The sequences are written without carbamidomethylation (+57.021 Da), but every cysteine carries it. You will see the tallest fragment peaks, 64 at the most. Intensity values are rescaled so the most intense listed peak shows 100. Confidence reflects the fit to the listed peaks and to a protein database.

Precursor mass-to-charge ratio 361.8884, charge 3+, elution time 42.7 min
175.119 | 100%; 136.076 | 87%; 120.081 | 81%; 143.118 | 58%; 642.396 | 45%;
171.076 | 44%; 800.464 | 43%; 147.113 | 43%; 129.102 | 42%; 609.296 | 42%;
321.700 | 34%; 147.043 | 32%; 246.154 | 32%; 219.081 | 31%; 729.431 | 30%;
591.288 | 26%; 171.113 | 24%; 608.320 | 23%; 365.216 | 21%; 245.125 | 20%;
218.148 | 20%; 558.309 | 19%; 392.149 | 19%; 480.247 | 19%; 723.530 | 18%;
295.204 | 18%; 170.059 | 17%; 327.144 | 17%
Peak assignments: y1 +R (175.119), y5 (642.396), y5^2 (321.700), y6 +S (729.431), y6^2 (365.216), y7 +A (800.464), b2 +IG (171.113), a2 (143.118)
Suggested sequence: IGLASPEKIR (0.99)
Modifications: none
Chemical formula: C48H86N14O14
Error: -1.3 ppm
Explained intensity: 35%
Bonds covered: 5 of 9
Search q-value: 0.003
Species: Cupriavidus metallidurans

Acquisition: Species: Cupriavidus metallidurans CH34. Sample conditions: medium: Tris-buffered mineral salt medium with sodium gluconate. The proteins were cleaved with trypsin. Run on Orbitrap Exploris 480, fragmented with HCD.